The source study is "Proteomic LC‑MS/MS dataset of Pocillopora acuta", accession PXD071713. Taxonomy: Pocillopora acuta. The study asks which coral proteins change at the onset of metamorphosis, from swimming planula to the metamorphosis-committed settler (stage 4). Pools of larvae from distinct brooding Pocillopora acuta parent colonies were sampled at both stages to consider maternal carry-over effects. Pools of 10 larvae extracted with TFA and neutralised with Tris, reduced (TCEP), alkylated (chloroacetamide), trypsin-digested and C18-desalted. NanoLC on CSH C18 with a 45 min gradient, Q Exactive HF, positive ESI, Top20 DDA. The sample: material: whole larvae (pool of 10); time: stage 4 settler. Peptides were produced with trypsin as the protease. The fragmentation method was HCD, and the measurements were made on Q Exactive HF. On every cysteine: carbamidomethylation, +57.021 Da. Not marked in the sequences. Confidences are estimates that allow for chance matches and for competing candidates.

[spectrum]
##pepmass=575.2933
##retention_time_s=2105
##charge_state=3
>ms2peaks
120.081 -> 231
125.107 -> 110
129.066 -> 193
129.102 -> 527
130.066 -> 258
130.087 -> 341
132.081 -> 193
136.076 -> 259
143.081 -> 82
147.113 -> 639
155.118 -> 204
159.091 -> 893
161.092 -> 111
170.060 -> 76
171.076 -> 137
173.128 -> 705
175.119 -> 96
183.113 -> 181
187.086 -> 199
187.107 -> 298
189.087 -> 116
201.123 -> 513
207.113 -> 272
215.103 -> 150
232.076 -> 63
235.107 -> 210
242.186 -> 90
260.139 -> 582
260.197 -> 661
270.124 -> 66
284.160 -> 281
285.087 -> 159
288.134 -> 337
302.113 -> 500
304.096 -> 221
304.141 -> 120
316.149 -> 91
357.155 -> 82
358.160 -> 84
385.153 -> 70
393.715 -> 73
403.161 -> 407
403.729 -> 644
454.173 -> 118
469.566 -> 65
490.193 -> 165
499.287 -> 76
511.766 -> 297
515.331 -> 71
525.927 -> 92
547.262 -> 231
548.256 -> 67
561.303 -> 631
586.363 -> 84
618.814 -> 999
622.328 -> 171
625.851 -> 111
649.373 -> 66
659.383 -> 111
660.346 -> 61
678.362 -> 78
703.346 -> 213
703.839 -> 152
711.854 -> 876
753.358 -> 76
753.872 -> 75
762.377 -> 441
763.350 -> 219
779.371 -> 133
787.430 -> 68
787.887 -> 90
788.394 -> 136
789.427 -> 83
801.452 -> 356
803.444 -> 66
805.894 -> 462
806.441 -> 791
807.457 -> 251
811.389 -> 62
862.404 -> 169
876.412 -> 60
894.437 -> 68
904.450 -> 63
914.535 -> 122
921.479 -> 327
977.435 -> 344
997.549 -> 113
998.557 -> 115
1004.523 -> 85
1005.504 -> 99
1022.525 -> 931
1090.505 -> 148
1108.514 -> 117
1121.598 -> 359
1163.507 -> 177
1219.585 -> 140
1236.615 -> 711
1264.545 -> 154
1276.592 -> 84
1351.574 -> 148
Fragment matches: y1 +K 147.113, y2 +I 260.197, y5 +RNE 659.383, y6^2 +F 403.729, y7 +D 921.479, y8 +T 1022.525, y8^2 511.766, y9 +V 1121.598, y9^2 561.303, y10 +D 1236.615, y10^2 618.814, y11^2 +W 711.854, y12^2 +T 762.377, y13^2 +S 805.894, b2 +LS 201.123, y1-H2O 129.102, y1-NH3 130.087, y2-H2O 242.186, y6-NH3 789.427, y7-NH3 904.450, y8-H2O 1004.523, y8-NH3 1005.504, y10-NH3 1219.585, y11-NH3^2 703.346, b2-H2O 183.113, b3-H2O 284.160, a2 173.128, internal ST-CO 161.092, internal ST-H2O 171.076, internal DV-CO 187.107, internal ST 189.087, internal DV 215.103, internal TW-CO 260.139, internal TW-H2O 270.124, internal TW 288.134, internal WD 302.113, internal DVT 316.149, internal TWD-H2O 385.153, internal TWD 403.161, internal STWD 490.193, internal FRNE 547.262, Imm-F 120.081, Imm-W 159.091
Candidates, best first:
- LSTWDVTDFRNEIK | confident, 99%
Modifications: none | Chemical formula: C77H118N20O25 | Matched intensity: 66% | Measured neutral mass: 1722.858 Da